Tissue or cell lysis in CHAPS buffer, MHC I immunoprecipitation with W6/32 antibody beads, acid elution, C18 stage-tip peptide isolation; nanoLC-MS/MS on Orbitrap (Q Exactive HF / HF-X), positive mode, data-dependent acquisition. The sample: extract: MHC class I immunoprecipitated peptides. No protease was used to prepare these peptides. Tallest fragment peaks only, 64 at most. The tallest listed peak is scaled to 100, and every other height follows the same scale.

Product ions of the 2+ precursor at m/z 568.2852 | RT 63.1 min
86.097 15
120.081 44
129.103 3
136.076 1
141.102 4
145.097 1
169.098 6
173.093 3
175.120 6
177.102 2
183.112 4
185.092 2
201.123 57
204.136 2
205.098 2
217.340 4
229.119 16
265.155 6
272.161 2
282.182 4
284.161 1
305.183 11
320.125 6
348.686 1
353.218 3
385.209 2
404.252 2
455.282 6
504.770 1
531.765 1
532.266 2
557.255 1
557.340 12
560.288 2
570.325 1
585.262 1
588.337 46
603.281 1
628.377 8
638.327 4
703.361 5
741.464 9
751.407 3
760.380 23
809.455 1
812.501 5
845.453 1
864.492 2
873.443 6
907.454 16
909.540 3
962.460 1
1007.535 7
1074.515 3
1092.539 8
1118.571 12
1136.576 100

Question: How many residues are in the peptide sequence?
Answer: The peptide is 11 residues long.

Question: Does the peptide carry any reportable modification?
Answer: Modifications to report: none.

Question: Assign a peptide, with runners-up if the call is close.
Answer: DLFGDPSVTGK
Assignment confidence: 0.99

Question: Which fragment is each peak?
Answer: 201.123: a2 | 588.337: y6 | 120.081: imm. F | 760.380: y8 | 907.454: y9 | 229.119: b2 | 86.097: imm. L/I | 305.183: y3 | 320.125: int FGD | 703.361: y7 | 129.103: y1-H2O | 204.136: y2 | 404.252: y4 | 205.098: int FG | 177.102: int FG-CO | 185.092: int PS | 385.209: int PSVT | 284.161: int PSV | 570.325: y6-H2O

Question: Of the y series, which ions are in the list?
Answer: y2, y3, y4, y6, y7, y8 and y9.

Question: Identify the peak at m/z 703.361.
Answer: Identity of m/z 703.361: y7 - the last 7 residues (DPSVTGK), charge 1+.

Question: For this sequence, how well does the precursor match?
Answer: Referenced to the computed m/z of 568.2851, the error is +0.1 ppm.